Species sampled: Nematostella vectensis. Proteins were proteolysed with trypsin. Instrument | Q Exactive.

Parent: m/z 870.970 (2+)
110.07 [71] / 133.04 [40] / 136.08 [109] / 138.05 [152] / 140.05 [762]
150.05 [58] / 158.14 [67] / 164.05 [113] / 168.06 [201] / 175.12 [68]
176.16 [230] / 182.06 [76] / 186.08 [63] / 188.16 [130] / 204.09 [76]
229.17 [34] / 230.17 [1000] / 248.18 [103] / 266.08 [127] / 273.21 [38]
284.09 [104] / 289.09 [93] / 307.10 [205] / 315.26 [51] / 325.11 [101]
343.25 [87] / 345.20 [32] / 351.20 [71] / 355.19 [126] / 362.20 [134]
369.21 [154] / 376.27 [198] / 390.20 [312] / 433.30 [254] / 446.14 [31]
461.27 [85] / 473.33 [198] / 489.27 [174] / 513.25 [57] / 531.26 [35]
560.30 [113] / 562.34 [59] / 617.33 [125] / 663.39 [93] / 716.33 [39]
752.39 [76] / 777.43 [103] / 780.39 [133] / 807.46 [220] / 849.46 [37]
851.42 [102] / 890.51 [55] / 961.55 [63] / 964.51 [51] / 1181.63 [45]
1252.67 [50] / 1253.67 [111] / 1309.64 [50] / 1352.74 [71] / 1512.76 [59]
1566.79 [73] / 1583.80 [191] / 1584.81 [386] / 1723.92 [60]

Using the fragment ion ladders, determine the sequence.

In neutral form, the 2+ precursor at m/z 870.970 has a mass of 1739.925 Da.

Reading the y ions from the C-terminus, with water plus a proton (19.018) as the start:
y1 376.27: +357.25 = K(+229.16)
y2 433.30: +57.03 = G
y3 562.34: +129.04 = E
y4 663.39: +101.05 = T
y5 777.43: +114.04 = N
y6 890.51: +113.08 = L/I
y7 961.55: +71.04 = A
y9 1181.63: +220.08 = maybe G + Y; order not shown
y10 1252.67: +71.04 = A
How far from the last y ion to MH+? 488.26 = maybe C(+57.02) + V, or M + Q, after taking off the terminal +229.16; order not shown

b series, reading in from the N-terminus, initial value a proton (1.007):
b1 390.20: +389.19 = C(+57.02) with the terminal +229.16
b2 489.27: +99.07 = V
b3 560.30: +71.03 = A
b4 617.33: +57.03 = G
b5 780.39: +163.06 = Y
b6 851.42: +71.03 = A
b7 964.51: +113.09 = L/I

Match: [TMT6plex]-C[Carbamidomethyl]VAGYALNTEGK[TMT6plex], calculated mass 1739.928 Da. Telling L from I takes more than these masses.

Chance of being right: 99%
Peak labels:
- 376.27: y1
- 433.30: y2
- 562.34: y3
- 663.39: y4
- 777.43: y5
- 890.51: y6
- 961.55: y7
- 1181.63: y9
- 1252.67: y10
- 390.20: b1
- 489.27: b2
- 560.30: b3
- 617.33: b4
- 780.39: b5
- 851.42: b6
- 964.51: b7
- 362.20: a1
- 461.27: a2
- 752.39: a5
- 133.04: imm(C(cam))
- 136.08: imm(Y)
- 230.17: whole tag